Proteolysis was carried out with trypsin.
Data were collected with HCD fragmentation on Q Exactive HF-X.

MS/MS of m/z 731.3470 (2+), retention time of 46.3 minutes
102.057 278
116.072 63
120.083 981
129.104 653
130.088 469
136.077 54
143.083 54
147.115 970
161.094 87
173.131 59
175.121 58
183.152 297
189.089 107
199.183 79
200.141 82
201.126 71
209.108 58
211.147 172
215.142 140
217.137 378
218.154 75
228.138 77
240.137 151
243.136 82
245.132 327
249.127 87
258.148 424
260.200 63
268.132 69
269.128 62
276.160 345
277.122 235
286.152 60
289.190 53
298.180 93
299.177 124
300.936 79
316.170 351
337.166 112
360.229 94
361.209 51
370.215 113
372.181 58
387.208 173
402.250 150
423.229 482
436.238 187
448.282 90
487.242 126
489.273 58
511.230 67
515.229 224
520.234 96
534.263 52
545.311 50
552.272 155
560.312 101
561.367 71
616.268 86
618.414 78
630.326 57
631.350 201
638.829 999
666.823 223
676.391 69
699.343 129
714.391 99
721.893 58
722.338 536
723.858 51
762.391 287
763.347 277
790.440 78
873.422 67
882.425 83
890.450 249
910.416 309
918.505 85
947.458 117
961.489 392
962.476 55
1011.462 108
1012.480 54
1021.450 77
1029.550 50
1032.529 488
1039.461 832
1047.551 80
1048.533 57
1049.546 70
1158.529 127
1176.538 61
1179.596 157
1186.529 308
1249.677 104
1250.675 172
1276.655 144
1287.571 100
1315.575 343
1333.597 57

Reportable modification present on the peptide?
Modifications to report: none.

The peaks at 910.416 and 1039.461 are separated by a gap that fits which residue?
The residue mass of glutamate (E) is 129.043, which matches the gap of 129.045.

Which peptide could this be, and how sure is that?
ERNDTFFEFEK (confidence 99%)

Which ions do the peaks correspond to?
102.057 (a1); 120.083 (immonium F); 129.104 (y1-H2O); 130.088 (y1-NH3); 147.115 (y1); 249.127 (int TF); 258.148 (y2-H2O); 269.128 (b2-NH3); 276.160 (y2); 277.122 (int FE); 286.152 (b2); 423.229 (y3); 511.230 (b8-H2O++); 515.229 (b4); 520.234 (b8++); 534.263 (y4-H2O); 552.272 (y4); 666.823 (y10++); 699.343 (y5); 722.338 (precursor-H2O++); 763.347 (b6); 882.425 (a7); 910.416 (b7); 947.458 (y7); 1011.462 (a8); 1021.450 (b8-H2O); 1039.461 (b8); 1158.529 (y9-H2O); 1176.538 (y9); 1186.529 (b9); 1287.571 (a10); 1315.575 (b10)

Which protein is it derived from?
Ribonucleoside-diphosphate reductase (nrdE, A0AB35FZK5, Leuconostoc gelidum), residues 511 to 521 (shared; other genes: 1).

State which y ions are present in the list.
y1, y2, y3, y4, y5, y7, y9 and y10.

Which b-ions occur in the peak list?
b2, b4, b6, b7, b8, b9 and b10.

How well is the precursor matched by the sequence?
The mass error is +15.2 ppm, as the calculated m/z is 731.3359.